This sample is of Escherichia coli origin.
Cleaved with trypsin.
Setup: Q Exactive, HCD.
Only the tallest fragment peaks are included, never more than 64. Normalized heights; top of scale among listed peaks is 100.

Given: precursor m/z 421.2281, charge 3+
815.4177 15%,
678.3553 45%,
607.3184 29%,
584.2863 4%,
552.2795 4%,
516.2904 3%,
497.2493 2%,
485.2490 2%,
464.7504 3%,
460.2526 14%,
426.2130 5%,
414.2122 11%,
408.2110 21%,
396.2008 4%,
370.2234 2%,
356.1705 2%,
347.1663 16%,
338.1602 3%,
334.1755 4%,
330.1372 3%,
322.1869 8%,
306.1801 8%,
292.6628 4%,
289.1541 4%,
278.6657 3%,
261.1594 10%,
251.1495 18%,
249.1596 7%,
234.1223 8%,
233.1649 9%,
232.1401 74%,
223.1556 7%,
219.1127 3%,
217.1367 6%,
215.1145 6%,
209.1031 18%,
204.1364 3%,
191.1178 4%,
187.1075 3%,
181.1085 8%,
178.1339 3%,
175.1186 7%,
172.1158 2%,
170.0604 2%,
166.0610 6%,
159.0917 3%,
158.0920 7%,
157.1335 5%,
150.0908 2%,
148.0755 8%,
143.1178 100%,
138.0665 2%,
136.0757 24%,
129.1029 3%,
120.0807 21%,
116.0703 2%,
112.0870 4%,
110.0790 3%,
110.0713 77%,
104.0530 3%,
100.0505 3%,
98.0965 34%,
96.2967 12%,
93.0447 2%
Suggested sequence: (cam)-IYLHAFLDGR
Confidence in the match: 70%
Next best: something unlisted (30%)
Precursor neutral mass: 1260.662 Da
Identified fragments: [(110.0713, "imm(H)"), (112.0870, "imm(R-NH3)"), (120.0807, "imm(F)"), (136.0757, "imm(Y)"), (143.1178, "a1"), (158.0920, "y1-NH3"), (175.1186, "y1"), (181.1085, "internal HA-CO"), (191.1178, "internal AF-CO"), (209.1031, "internal HA"), (215.1145, "y2-NH3"), (219.1127, "internal AF"), (223.1556, "internal LH-CO"), (232.1401, "y2"), (233.1649, "internal FL-CO"), (251.1495, "internal LH"), (261.1594, "internal FL"), (292.6628, "b4++"), (306.1801, "a2"), (322.1869, "internal LHA"), (330.1372, "y3-NH3"), (334.1755, "b2"), (347.1663, "y3"), (356.1705, "internal HAF"), (408.2110, "y7++"), (414.2122, "internal YLH"), (460.2526, "y4"), (464.7504, "y8++"), (485.2490, "internal YLHA"), (607.3184, "y5"), (678.3553, "y6"), (815.4177, "y7")]